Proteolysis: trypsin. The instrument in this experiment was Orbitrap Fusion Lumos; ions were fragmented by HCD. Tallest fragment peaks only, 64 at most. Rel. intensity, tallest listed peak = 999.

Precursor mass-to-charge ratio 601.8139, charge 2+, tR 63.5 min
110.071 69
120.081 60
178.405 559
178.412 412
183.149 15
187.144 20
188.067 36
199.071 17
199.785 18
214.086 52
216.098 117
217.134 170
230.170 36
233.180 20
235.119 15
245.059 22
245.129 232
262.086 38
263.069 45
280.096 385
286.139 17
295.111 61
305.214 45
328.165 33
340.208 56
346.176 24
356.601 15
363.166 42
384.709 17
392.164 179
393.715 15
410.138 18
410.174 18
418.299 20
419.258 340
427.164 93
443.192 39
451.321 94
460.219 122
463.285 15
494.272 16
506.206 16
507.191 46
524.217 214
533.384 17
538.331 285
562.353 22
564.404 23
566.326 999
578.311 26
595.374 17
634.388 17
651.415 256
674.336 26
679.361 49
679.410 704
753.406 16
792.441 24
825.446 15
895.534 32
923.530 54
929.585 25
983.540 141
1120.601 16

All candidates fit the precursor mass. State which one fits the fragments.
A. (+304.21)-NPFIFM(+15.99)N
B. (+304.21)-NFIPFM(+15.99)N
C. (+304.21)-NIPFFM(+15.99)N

B, sequence (+304.21)-NFIPFM(+15.99)N. The b and y ions that match come to 4 for A, 7 for B and 4 for C.

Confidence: secure, 99%
Peak assignments: 120.081 is immonium F, 216.098 is y2-CH4SO, 217.134 is internal-PF-CO, 245.129 is internal-PF, 262.086 is y2-H2O, 263.069 is y2-NH3, 280.096 is y2, 295.111 is internal-FM(+15.99), 305.214 is cleaved tag, 363.166 is y3-CH4SO, 392.164 is internal-PFM(+15.99), 410.138 is y3-NH3, 419.258 is b1, 427.164 is y3, 460.219 is y4-CH4SO, 506.206 is y4-H2O, 507.191 is y4-NH3, 524.217 is y4, 538.331 is a2, 566.326 is b2, 651.415 is a3, 679.410 is b3, 895.534 is a5, 923.530 is b5